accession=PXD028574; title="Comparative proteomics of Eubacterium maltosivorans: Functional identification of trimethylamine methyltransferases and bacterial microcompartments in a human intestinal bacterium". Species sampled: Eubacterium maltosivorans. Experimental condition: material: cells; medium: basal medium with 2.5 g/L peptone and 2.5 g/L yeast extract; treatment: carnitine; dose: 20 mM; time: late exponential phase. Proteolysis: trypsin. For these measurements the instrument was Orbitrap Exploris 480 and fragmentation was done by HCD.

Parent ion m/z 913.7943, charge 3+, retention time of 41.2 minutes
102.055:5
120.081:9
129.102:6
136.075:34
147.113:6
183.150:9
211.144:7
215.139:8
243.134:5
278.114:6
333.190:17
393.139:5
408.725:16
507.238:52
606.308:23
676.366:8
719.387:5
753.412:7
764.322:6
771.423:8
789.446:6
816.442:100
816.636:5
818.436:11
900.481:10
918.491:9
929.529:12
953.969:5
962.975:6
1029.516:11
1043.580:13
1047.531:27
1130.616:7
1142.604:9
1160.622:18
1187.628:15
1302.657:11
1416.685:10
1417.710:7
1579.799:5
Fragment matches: 147.113 = y1 +K, 333.190 = y2 +W, 507.238 = y3 +C(+71.04), 606.308 = y4 +V, 719.387 = y5 +I, 816.442 = y6 +P, 408.725 = y6++, 929.529 = y7 +L, 1043.580 = y8 +N, 1130.616 = y9 +S, 1187.628 = y10 +G, 1302.657 = y11 +D, 1416.685 = y12 +N, 243.134 = b2 +EL, 771.423 = b7, 918.491 = b8 +F, 1047.531 = b9 +E, 1160.622 = b10 +I, 129.102 = y1-H2O, 753.412 = b7-H2O, 900.481 = b8-H2O, 1029.516 = b9-H2O, 1142.604 = b10-H2O, 953.969 = b17-NH3++, 102.055 = a1, 215.139 = a2, 183.150 = int LP-CO, 211.144 = int LP, 278.114 = int YN, 393.139 = int YND, 120.081 = imm(F), 136.075 = imm(Y)
Leading candidate: ELEKTGLFEIYNDGSNLPIVC(+71.04)WK
Certainty: 0.90
Competing matches: none found
Mods: propionamide on C21; Theoretical neutral mass: 2738.3626 Da; Mass error: -0.5 ppm; Share of listed intensity explained: 90%; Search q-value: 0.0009; Precursor neutral mass: 2738.361 Da